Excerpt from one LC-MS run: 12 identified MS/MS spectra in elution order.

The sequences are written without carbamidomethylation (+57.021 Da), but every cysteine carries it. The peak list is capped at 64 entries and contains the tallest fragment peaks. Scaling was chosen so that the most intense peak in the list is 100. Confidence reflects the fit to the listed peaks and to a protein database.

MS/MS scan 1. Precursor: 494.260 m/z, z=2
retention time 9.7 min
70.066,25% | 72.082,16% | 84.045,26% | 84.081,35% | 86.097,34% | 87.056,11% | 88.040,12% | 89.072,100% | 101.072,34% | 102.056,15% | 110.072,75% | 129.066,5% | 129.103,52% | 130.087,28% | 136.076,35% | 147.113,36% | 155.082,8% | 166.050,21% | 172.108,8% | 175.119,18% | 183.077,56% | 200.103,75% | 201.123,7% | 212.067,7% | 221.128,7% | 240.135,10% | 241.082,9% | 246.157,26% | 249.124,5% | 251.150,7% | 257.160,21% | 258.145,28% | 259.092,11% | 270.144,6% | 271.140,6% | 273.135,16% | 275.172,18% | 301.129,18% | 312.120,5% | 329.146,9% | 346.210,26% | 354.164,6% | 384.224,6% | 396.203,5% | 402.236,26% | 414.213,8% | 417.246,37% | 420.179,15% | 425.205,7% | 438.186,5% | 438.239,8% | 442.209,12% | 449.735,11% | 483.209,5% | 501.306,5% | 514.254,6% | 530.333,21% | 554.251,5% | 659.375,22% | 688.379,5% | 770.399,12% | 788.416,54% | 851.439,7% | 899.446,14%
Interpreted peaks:
immonium E-H2O	84.045
immonium K-NH3	84.081
immonium L/I	86.097
immonium Q	101.072
immonium E	102.056
y1-H2O	129.103
y1-NH3	130.087
y1	147.113
a2	172.108
b2-NH3	183.077
b2	200.103
internal EE-H2O	241.082
y2-H2O	257.160
y2-NH3	258.145
internal EE	259.092
internal AAQ	271.140
y2	275.172
b3-NH3	312.120
b3	329.146
y3	346.210
internal LAAQ	384.224
y4	417.246
y8-H2O 2+	449.735
y5	530.333
b5-NH3	554.251
y6	659.375
y7-H2O	770.399
y7	788.416
y8-NH3	899.446
Likeliest peptide: AQEELAAQK (prob. 99%)
Molecular formula: C41H70N12O16 | Bond coverage: 7 of 8

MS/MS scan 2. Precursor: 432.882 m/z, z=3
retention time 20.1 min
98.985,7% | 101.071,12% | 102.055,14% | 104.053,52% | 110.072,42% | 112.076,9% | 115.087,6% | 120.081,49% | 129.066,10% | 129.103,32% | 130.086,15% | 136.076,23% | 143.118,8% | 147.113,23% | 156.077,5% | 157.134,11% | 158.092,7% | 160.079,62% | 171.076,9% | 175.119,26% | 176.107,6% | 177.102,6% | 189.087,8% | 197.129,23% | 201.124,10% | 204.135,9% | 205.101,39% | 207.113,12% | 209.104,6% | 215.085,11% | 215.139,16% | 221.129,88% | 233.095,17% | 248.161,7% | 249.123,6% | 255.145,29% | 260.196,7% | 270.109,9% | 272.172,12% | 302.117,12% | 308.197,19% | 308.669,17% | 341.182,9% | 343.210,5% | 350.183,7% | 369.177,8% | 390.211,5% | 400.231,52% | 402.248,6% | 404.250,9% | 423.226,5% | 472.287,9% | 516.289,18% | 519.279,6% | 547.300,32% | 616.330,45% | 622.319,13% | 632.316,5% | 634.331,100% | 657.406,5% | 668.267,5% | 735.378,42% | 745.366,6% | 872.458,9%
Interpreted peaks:
immonium E	102.055
immonium H	110.072
y1-NH3	158.092
y1	175.119
a2	189.087
b3-H2O	270.109
y3	402.248
y4	516.289
b6	668.267
y7	872.458
Likeliest peptide: TDAHNELNNLR (prob. 90%)
Molecular formula: C52H85N19O20 | Bond coverage: 5 of 10

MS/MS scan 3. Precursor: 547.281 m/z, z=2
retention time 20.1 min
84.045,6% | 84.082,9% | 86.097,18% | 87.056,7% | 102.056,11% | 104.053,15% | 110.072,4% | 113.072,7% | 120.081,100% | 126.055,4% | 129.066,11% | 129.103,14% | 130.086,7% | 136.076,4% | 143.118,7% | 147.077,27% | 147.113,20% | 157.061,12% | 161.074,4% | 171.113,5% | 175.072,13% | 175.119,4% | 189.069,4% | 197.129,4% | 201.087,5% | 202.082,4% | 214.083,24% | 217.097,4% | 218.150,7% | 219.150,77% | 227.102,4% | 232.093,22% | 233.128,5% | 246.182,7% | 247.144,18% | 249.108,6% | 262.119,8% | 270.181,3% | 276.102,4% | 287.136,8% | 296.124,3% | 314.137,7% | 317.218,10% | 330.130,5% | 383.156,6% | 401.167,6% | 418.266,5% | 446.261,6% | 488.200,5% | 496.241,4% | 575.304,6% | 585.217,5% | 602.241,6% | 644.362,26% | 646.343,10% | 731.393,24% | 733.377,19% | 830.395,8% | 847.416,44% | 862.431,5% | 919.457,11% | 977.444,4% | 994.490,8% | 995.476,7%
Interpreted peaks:
immonium E-H2O	84.045
immonium K-NH3	84.082
immonium N	87.056
immonium E	102.056
immonium F	120.081
y1-H2O	129.103
y1-NH3	130.086
internal AV-CO	143.118
y1	147.113
internal AV	171.113
internal AE	201.087
internal NS	202.082
a2	219.150
y2	246.182
b2	247.144
internal FN	262.119
y3	317.218
internal AEE	330.130
internal AEEA	401.167
y4	446.261
y5	575.304
y6	646.343
y7	733.377
y8-NH3	830.395
y8	847.416
y9	994.490
Likeliest peptide: VFNSAEEAVK (prob. 99%)
Molecular formula: C48H76N12O17 | Bond coverage: 9 of 9

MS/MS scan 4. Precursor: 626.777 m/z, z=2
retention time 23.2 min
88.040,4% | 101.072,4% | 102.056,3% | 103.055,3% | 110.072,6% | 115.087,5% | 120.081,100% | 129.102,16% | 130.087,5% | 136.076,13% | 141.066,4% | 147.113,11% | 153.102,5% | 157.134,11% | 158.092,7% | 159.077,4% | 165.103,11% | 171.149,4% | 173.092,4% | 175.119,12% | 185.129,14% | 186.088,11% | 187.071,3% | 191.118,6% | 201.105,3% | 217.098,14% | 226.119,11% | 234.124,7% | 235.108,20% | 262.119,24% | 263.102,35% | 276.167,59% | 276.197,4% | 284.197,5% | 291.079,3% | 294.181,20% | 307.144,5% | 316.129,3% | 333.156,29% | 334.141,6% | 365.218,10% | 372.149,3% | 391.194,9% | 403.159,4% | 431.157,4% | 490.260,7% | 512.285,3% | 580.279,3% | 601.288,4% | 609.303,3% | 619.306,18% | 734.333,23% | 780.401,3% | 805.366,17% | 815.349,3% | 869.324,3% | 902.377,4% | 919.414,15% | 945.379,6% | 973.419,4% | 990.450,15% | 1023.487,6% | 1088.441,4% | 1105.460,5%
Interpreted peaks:
immonium D	88.040
immonium E	102.056
immonium F	120.081
y1-NH3	158.092
internal DA-CO	159.077
y1	175.119
internal AN	186.088
internal DA	187.071
a2	235.108
b2	263.102
y2	276.167
b3-H2O	316.129
b3	334.141
internal DANA	372.149
y3	391.194
b4-NH3	431.157
y4	490.260
y5-H2O	601.288
y5	619.306
y6	734.333
y7	805.366
y8-NH3	902.377
y8	919.414
y9-NH3	973.419
y9	990.450
y10-NH3	1088.441
Likeliest peptide: FDANADEVDTR (prob. 99%)
Molecular formula: C51H77N15O22 | Bond coverage: 9 of 10

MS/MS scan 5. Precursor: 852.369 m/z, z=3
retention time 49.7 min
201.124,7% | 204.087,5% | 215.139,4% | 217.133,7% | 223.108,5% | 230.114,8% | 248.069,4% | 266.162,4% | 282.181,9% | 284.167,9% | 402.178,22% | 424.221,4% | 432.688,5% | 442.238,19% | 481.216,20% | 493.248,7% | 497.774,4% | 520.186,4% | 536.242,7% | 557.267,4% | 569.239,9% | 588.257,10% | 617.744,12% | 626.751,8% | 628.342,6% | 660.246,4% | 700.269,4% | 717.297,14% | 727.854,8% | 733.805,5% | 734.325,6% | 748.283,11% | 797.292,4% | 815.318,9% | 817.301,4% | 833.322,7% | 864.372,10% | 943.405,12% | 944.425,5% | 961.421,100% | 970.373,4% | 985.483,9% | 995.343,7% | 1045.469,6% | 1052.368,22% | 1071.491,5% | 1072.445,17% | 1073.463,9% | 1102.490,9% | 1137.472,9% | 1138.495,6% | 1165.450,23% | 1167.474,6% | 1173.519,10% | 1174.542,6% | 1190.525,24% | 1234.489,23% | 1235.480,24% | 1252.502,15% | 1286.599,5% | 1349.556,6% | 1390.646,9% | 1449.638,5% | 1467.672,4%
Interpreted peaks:
internal LS	201.124
internal IT	215.139
internal TQ	230.114
internal CS	248.069
y2-H2O	266.162
y2	284.167
b3	402.178
y7 2+	432.688
y4	442.238
y8 2+	481.216
internal PFCD	520.186
y9-H2O 2+	536.242
y5	557.267
b4	588.257
b10-H2O 2+	617.744
b10 2+	626.751
y6-NH3	700.269
y6	717.297
b12 2+	733.805
b5	748.283
b6-H2O	817.301
y7	864.372
y8-H2O	943.405
y8	961.421
b7	995.343
b8	1052.368
y9-NH3	1072.445
y19-NH3 2+	1137.472
b9	1165.450
y10-NH3	1173.519
y10	1190.525
b10-H2O	1234.489
b10	1252.502
y11-NH3	1286.599
y12	1390.646
Likeliest peptide: TYHWCSCGLSITQPFCDGTHK (prob. 99%)
Molecular formula: C110H159N31O34S3 | Bond coverage: 15 of 20

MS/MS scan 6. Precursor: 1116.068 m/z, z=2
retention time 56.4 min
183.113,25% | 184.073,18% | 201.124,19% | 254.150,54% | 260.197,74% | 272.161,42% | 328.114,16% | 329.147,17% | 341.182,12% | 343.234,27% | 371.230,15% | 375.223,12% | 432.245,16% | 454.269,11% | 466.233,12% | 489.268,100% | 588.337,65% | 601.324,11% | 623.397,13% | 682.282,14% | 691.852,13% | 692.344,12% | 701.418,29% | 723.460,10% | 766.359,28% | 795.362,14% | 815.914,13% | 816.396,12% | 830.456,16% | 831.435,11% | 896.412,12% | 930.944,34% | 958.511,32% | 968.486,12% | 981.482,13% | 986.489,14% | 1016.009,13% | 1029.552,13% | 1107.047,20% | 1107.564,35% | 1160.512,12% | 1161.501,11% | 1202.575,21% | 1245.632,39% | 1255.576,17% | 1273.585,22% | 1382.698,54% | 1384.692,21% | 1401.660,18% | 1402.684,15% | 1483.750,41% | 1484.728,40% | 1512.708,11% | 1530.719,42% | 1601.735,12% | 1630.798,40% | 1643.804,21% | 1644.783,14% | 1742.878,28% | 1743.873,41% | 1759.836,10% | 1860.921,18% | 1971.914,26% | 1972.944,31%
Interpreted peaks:
b2-H2O	183.113
b2	201.124
b3-H2O	254.150
y2	260.197
b3	272.161
internal AQE	329.147
a4	343.234
b4	371.230
y3	375.223
y4	432.245
b5-H2O	454.269
y5	489.268
y6	588.337
b6	601.324
y13 2+	691.852
b13-H2O 2+	692.344
y7	701.418
y15 2+	815.914
y8	830.456
b8-H2O	831.435
y17 2+	930.944
y9	958.511
b9-H2O	968.486
b9	986.489
y19 2+	1016.009
y10	1029.552
parent-H2O 2+	1107.047
parent-NH3 2+	1107.564
b11	1202.575
y12	1245.632
b12-H2O	1255.576
b12	1273.585
y13	1382.698
b13	1401.660
y14	1483.750
b14-H2O	1512.708
b14	1530.719
y15	1630.798
b15	1643.804
b16	1742.878
b16 M+1	1743.873
y16	1759.836
y17	1860.921
b19	1971.914
Likeliest peptide: LSAVTEFTHESAQEIVGGDLK (prob. 99%)
Molecular formula: C97H155N25O35 | Bond coverage: 17 of 20

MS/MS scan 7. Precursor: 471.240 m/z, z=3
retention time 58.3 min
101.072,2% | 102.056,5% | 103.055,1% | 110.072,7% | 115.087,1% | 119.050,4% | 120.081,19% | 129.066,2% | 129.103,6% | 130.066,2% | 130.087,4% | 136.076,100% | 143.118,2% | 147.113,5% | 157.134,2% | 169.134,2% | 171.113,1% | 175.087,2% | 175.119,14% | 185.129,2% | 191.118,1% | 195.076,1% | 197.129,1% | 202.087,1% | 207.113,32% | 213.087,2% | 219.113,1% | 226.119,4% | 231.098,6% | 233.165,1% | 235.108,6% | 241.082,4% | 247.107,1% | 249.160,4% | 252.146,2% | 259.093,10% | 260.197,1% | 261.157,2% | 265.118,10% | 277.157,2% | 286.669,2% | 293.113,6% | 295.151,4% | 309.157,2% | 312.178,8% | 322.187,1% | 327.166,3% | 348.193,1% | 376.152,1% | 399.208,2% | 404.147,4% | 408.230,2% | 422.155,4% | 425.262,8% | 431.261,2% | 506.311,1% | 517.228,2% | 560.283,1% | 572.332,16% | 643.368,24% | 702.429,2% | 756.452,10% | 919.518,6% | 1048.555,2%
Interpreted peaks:
immonium E	102.056
immonium H	110.072
immonium F	120.081
immonium Y	136.076
internal LA-CO	157.134
y1	175.119
internal LA	185.129
internal AF-CO	191.118
a2	207.113
internal AF	219.113
internal EE-CO	231.098
b2	235.108
internal EE-H2O	241.082
internal YL-CO	249.160
internal EE	259.093
internal YE-CO	265.118
internal YL	277.157
y4 2+	286.669
internal YE	293.113
y2-NH3	295.151
y2	312.178
y5 2+	322.187
internal YLA	348.193
internal YEE-H2O	404.147
internal YEE	422.155
y3	425.262
y4	572.332
y5	643.368
y6	756.452
y7	919.518
y8	1048.555
Likeliest peptide: AYEEYLAFLHR (prob. 99%)
Molecular formula: C67H94N16O18 | Bond coverage: 9 of 10

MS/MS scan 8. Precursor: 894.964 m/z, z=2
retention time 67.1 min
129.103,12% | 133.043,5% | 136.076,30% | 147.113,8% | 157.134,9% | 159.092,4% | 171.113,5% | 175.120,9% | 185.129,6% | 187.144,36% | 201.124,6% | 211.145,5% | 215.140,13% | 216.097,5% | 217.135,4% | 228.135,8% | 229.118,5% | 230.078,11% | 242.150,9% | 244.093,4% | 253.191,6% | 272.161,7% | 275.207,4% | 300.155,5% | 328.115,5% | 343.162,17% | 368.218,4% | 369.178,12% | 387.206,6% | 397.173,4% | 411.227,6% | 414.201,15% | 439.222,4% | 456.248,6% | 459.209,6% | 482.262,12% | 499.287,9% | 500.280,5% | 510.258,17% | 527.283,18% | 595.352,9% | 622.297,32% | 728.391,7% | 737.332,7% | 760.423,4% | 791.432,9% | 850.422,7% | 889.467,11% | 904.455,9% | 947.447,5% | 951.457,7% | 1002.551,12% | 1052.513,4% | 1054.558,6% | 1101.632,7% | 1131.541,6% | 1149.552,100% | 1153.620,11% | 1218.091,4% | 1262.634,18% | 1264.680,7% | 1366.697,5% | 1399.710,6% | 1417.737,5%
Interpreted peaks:
a2	157.134
y1	175.120
b2	185.129
internal TI-CO	187.144
internal LD-CO	201.124
internal LP	211.145
internal TI	215.140
internal NE-CO	216.097
internal NL	228.135
internal LD	229.118
internal DN	230.078
internal NE	244.093
a3	272.161
b3	300.155
internal LDN	343.162
b4-NH3	397.173
b4	414.201
internal LDNL	456.248
a5	499.287
b5-NH3	510.258
b5	527.283
y5	622.297
y6	737.332
y8	951.457
y9	1052.513
y10-H2O	1131.541
y10	1149.552
y11	1262.634
Likeliest peptide: ALDNLLPTTIDGFNER (prob. 99%)
Molecular formula: C78H125N21O27 | Bond coverage: 10 of 15

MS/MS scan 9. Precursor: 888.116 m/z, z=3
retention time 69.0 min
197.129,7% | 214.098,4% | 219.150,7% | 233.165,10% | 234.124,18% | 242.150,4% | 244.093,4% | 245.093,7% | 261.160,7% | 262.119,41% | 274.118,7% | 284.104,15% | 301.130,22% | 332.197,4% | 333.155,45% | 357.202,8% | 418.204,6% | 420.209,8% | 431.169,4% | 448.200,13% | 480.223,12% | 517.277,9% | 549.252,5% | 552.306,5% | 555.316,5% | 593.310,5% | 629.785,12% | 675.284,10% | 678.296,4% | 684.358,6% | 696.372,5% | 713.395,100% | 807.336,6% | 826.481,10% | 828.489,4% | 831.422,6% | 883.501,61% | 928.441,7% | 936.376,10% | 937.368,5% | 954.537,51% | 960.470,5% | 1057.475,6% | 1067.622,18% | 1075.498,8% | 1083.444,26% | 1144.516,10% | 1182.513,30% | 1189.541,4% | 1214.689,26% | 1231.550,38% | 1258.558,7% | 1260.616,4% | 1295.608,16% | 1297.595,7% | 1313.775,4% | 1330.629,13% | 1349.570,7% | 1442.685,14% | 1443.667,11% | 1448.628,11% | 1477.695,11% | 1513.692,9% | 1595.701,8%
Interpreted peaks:
internal PV	197.129
internal FI-CO	233.165
internal IAG	242.150
internal GAD	244.093
internal FI	261.160
internal FIA	332.197
y7 2+	357.202
y4	418.204
y5	517.277
b5	555.316
b11 2+	675.284
b6	684.358
y7-NH3	696.372
y7	713.395
y8	826.481
b7	831.422
y9	883.501
y10	954.537
b8	960.470
b9-H2O	1057.475
y11	1067.622
b9	1075.498
b10	1189.541
y12	1214.689
y13	1313.775
b11	1349.570
b12	1448.628
b13	1595.701
Likeliest peptide: KPTIDEFEDNCVFIAGIPVVGADR (prob. 99%)
Molecular formula: C118H184N30O38S | Bond coverage: 15 of 23

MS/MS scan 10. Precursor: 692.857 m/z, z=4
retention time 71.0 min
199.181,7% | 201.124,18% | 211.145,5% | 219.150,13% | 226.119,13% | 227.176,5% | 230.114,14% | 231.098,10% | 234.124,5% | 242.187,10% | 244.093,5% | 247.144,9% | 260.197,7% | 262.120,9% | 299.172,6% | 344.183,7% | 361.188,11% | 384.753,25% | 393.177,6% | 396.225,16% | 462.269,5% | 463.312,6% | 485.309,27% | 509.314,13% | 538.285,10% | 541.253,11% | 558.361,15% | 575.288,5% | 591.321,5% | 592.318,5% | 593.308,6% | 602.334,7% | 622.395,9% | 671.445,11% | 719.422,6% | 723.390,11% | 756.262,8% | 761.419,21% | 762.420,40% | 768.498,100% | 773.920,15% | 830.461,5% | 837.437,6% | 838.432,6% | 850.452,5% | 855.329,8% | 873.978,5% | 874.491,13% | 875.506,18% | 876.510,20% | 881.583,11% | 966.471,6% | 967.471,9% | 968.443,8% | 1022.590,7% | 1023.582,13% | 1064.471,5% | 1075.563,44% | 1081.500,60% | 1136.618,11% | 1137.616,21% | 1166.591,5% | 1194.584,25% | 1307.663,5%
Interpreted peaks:
b2	201.124
y2-H2O	242.187
y2	260.197
internal LTE	344.183
internal TQY	393.177
y4	485.309
y9 2+	538.285
b5-H2O	575.288
y10 2+	602.334
y12 2+	723.390
y13 2+	773.920
y14 2+	830.461
y7	850.452
y15 2+	873.978
y9	1075.563
Likeliest peptide: TVTQYWNESLTELKPQMSFPQLK (prob. 99%)
Molecular formula: C126H194N30O38S | Bond coverage: 10 of 22

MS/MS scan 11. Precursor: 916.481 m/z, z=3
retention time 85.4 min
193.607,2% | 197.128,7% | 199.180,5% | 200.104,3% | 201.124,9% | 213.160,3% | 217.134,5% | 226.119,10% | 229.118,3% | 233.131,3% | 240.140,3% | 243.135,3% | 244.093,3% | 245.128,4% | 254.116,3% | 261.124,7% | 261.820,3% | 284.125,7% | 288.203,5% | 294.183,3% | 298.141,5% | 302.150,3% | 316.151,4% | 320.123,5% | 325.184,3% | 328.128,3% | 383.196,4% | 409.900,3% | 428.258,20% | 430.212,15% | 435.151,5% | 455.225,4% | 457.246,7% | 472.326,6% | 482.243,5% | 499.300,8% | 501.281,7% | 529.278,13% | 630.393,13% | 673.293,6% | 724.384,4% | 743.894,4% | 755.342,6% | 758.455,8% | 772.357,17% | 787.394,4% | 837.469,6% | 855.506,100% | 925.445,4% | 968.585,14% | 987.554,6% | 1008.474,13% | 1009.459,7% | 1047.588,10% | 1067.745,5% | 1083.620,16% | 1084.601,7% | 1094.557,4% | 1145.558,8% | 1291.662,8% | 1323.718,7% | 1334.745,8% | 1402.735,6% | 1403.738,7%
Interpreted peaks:
internal VP	197.128
internal TV	201.124
internal PF-CO	217.134
internal PQ	226.119
internal DI	229.118
internal PY-CO	233.131
b3	244.093
internal PF	245.128
internal PY	261.124
y2	288.203
internal TVD-H2O	298.141
internal PFG	302.150
internal TVD	316.151
internal DGF	320.123
y8 2+	428.258
internal PFGQ	430.212
internal DGFD	435.151
internal PQSAA	455.225
y4	472.326
internal PFGQV	529.278
y6	630.393
b7	673.293
b8-NH3	755.342
y7	758.455
b8	772.357
y8	855.506
y9	968.585
y10	1083.620
b11	1145.558
y13	1402.735
y13 M+1	1403.738
Likeliest peptide: DGAPFGQVPYLTVDGFDIPQSAAIIR (prob. 90%)
Molecular formula: C126H191N31O38 | Bond coverage: 12 of 25

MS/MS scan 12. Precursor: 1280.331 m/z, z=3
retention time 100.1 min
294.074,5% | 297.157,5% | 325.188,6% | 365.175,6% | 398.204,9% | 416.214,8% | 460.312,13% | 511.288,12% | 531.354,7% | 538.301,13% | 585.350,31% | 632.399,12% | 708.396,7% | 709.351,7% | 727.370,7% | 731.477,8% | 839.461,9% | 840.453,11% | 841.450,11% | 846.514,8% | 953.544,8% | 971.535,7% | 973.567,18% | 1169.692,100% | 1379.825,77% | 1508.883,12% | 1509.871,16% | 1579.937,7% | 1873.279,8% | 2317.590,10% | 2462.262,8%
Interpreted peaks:
b3-H2O	297.157
internal PVQ	325.188
b4-H2O	398.204
b4	416.214
y4	460.312
b5-H2O	511.288
y5	531.354
internal PVQNV	538.301
y11 2+	585.350
y6	632.399
b7-NH3	727.370
y7	731.477
b8-H2O	839.461
b8-NH3	840.453
b8-NH3 M+1	841.450
b9-NH3	953.544
y9	973.567
y11	1169.692
y13	1379.825
y14	1508.883
Likeliest peptide: LSNTINTLLMDLGLDDEEGTNAEPIPVQNVTASILK (prob. 90%)
Molecular formula: C165H276N42O60S | Bond coverage: 9 of 35

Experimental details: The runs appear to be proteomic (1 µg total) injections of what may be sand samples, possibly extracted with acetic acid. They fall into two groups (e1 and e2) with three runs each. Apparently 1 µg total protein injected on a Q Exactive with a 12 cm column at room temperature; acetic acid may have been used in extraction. Protease for the digest: trypsin. For these spectra the fragmentation method was HCD.